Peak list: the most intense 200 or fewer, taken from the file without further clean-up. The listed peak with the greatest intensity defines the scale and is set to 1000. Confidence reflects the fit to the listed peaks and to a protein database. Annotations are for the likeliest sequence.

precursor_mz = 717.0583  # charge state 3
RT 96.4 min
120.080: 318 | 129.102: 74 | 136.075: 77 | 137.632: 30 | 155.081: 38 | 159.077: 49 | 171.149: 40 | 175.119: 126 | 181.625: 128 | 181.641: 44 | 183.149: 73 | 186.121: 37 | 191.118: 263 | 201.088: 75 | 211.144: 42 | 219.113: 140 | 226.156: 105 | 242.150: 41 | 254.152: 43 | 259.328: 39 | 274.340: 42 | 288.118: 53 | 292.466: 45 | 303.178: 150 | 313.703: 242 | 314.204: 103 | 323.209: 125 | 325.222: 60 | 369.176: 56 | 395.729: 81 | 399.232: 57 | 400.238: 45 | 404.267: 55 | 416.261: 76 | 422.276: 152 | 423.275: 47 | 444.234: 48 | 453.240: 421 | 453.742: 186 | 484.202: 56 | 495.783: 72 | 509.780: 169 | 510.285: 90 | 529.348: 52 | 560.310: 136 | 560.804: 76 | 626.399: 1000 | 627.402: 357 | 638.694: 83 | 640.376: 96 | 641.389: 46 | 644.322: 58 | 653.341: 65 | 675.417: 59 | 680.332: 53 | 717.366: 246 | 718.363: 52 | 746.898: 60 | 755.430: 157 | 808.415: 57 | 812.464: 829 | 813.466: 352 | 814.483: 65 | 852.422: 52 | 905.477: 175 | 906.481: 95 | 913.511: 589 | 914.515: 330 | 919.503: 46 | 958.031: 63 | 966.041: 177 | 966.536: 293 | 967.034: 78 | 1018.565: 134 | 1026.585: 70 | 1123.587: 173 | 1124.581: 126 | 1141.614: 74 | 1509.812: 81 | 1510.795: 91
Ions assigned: 175.119 is y1; 303.178 is y2; 416.261 is y3; 529.348 is y4; 626.399 is y5; 313.703 is y5^2; 755.430 is y6; 812.464 is y7; 913.511 is y8; 1026.585 is y9; 1141.614 is y10; 1509.812 is y14; 966.041 is y18^2; 219.113 is b2; 640.376 is b6; 1123.587 is b11; 399.232 is y3-NH3; 746.898 is y14-NH3^2; 495.783 is b10-H2O^2; 191.118 is a2; 155.081 is int(PG); 159.077 is int(TG); 183.149 is int(PL-CO); 211.144 is int(PL); 226.156 is int(PK); 242.150 is int(IQ); 254.152 is int(VPG); 288.118 is int(TGE); 323.209 is int(PPK); 325.222 is int(PKV); 369.176 is int(PGVD); 422.276 is int(PPKV); 484.202 is int(PGVDD); 120.080 is imm. F; 314.204 is y5^2+i; 423.275 is int(PPKV)+i; 627.402 is y5+i; 813.466 is y7+i; 914.515 is y8+i; 966.536 is y18^2+i; 967.034 is y18^2+2i; 1124.581 is b11+i
Rank 1: FAPPKVPGVDDLTGEPLIQR
How sure: 0.99
Theoretical neutral mass: 2148.1579 Da
Mass error: -2.2 ppm
Matched intensity: 69%
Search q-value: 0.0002
Observed mass: 2148.153 Da

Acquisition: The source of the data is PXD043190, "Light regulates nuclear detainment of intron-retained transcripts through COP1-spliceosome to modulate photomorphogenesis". This one is from Arabidopsis thaliana. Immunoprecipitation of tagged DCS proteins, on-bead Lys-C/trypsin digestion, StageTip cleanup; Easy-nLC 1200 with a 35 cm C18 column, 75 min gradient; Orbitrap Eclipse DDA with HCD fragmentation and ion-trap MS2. Sample details: genotype: DCS3 overexpression (HA tag); treatment: immunoprecipitation bait DCS3 (HA tag). Proteins were proteolysed with trypsin. Fragment ions were generated by HCD.